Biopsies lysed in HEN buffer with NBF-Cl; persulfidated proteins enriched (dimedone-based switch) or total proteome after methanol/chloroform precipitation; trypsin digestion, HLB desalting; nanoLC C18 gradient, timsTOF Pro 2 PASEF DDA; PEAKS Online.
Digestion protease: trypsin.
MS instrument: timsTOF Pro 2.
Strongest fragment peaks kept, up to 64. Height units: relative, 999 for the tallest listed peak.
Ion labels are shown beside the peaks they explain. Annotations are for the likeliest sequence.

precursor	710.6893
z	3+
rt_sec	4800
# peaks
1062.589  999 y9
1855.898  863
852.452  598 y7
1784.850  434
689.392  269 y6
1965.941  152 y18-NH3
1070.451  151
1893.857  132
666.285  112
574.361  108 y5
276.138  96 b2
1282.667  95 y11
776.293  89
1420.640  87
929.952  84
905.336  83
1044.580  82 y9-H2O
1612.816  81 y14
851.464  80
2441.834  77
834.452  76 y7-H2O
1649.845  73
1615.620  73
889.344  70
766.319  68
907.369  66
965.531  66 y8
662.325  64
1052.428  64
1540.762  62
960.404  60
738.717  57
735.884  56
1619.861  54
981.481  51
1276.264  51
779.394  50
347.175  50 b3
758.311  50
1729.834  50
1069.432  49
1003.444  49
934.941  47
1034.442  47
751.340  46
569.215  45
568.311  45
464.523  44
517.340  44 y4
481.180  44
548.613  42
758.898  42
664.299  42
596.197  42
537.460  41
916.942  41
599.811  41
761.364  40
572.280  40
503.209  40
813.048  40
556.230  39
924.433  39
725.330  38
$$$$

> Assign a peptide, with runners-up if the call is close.
FQAGNGSWGYPIYN(deam)GTLKR (99%)

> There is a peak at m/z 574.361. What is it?
The peak at m/z 574.361 is y5: the last 5 residues (GTLKR), charge 1+.

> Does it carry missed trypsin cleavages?
1 missed: after K18.